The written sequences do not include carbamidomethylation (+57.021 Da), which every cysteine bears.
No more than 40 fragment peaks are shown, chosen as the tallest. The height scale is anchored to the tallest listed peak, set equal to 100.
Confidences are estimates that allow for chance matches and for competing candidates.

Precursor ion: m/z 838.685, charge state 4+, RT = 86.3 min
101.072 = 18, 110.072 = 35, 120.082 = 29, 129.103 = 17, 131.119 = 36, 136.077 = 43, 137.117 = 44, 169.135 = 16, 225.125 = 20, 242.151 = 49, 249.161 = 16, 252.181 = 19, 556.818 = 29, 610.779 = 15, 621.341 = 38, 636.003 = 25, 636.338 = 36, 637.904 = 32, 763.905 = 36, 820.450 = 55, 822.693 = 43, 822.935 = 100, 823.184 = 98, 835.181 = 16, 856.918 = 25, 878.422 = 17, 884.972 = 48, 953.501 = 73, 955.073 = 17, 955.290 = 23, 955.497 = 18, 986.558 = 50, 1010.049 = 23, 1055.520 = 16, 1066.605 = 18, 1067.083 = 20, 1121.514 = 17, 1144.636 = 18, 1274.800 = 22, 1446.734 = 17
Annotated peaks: 556.82 is y9²⁺ | 621.34 is y10²⁺ +E | 763.91 is y13²⁺ +GLD | 820.45 is y14²⁺ +L | 884.97 is y15²⁺ +E | 953.50 is y16²⁺ +H | 636.00 is y16³⁺ | 1010.05 is y17²⁺ +L | 1144.64 is y20²⁺ +GVL | 610.78 is b11²⁺ | 1446.73 is b13 +LL | 856.92 is b15²⁺ +HE | 110.07 is immonium H | 136.08 is immonium Y | 636.34 is y16³⁺+i
Candidate: GRPNTM(ox)NNYGVLLHELGLDEPLMTPLRER (confidence 0.90)
Modifications: oxidation on M6
Theoretical neutral mass: 3350.6864 Da
Protein's organism: Homo sapiens
Precursor neutral mass: 3350.711 Da

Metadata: The sample analysed here came from Homo sapiens. Protease for the digest: trypsin. Fragmentation = HCD.